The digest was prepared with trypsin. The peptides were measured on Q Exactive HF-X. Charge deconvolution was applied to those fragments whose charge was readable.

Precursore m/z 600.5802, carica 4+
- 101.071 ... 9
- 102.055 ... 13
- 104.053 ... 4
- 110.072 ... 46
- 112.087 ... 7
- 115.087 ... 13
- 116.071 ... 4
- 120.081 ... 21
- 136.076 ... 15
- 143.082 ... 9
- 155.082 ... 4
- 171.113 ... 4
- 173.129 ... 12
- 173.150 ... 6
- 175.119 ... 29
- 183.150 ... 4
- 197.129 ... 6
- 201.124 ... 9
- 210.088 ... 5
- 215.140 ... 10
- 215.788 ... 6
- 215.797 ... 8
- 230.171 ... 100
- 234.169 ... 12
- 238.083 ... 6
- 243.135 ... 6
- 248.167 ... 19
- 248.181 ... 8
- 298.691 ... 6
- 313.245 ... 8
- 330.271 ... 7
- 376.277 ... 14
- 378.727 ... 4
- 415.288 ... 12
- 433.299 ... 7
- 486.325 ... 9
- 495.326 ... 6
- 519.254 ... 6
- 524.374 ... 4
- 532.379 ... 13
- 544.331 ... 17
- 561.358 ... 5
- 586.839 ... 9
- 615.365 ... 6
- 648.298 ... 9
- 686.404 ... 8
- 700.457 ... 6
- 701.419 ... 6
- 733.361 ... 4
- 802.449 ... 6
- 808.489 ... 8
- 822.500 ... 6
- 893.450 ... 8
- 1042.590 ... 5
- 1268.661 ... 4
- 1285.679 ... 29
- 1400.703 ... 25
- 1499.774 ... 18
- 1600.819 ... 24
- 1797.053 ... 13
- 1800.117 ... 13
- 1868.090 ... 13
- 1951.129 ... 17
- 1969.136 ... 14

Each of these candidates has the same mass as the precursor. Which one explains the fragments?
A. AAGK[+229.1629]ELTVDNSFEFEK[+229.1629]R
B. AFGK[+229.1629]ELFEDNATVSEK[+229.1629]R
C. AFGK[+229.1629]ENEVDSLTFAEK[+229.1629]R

Choose A, AAGK[+229.1629]ELTVDNSFEFEK[+229.1629]R.

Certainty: confident, 99%
Peak labels: 175.119 y1+, 532.379 y2+, 808.489 y4+, 1285.679 y8+, 1400.703 y9+, 1499.774 y10+, 1600.819 y11+, 143.082 b2+, 686.404 b5+, 1268.661 y8-NH3+, 115.087 a2+, 486.325 internal AGK[+229.1629], 544.331 internal GK[+229.1629]E, 615.365 internal AGK[+229.1629]E, 102.055 imm. E, 112.087 imm. R-NH3, 120.081 imm. F, 230.171 tag ion